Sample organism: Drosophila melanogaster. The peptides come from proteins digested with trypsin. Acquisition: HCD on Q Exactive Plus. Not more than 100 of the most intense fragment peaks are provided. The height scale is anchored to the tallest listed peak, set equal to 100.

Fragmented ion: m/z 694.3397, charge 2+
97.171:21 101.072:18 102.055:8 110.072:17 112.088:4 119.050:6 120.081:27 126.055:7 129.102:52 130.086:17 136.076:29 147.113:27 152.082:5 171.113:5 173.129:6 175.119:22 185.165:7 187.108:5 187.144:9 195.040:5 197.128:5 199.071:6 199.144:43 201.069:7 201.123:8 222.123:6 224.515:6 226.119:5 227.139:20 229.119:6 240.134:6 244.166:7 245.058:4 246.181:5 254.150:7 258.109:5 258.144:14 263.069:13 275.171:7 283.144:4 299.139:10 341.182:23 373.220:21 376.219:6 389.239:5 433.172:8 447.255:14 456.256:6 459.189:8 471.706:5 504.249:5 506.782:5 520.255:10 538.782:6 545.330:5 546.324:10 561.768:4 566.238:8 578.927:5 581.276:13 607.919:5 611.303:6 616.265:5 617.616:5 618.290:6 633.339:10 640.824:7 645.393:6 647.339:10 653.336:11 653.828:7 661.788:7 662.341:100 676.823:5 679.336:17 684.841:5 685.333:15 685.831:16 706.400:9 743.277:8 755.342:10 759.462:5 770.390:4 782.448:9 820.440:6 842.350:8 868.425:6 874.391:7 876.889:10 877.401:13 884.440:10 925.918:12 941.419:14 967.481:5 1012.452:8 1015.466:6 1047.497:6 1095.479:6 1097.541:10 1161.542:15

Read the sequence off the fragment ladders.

The precursor at m/z 694.3397, charge 2+, has a neutral mass of 1386.665 Da.

y ions: C-terminus first, starting mass water plus a proton (19.018):
y1 147.113: +128.095 = K
y2 275.171: +128.058 = Q
y3 376.219: +101.048 = T
y4 447.255: +71.036 = A
y5 546.324: +99.069 = V
y6 645.393: +99.069 = V
y7 782.448: +137.055 = H
Delta mass, final y ion to intact peptide (MH+): 605.22 = residues left unassigned

b series, read from the N-terminus, beginning at a proton (1.007):
b(n) 459.189: +458.182 = residues left unassigned
b(n) 743.277: +284.088 = a mass that would fit H + M(+15.99)
b(n) 842.350: +99.073 = V
b(n) 941.419: +99.069 = V
b(n) 1012.452: +71.033 = A
Last b ion to whole peptide (MH+, less water): 357.21 = residues left unassigned

From b 459.189, y 782.448 and the neutral mass: 147.04 = M(+15.99)

Result: [458.182 Da]M(+15.99)HVVATQK, incomplete where a mass is shown.

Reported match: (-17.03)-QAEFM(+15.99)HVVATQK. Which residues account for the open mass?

458.182 Da is (-17.03)-QAEF, whose residues add up to 458.180.
Its calculated mass is 1386.660 Da, and the precursor gives 1386.665.

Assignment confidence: 99%
Ion assignments: Imm-Q = 101.072, Imm-E = 102.055, Imm-H = 110.072, Imm-F = 120.081, y1-H2O = 129.102, y1-NH3 = 130.086, y1 = 147.113, y2-NH3 = 258.144, y2 = 275.171, y3 = 376.219, y4 = 447.255, b4 = 459.189, y9-CH4SO++ = 506.782, y9++ = 538.782, y5 = 546.324, y6 = 645.393, precursor-CH4SO++ = 662.341, precursor-H2O++ = 685.333, precursor-H2O++ 13C = 685.831, b6 = 743.277, y7 = 782.448, b7 = 842.350, b8 = 941.419, b9 = 1012.452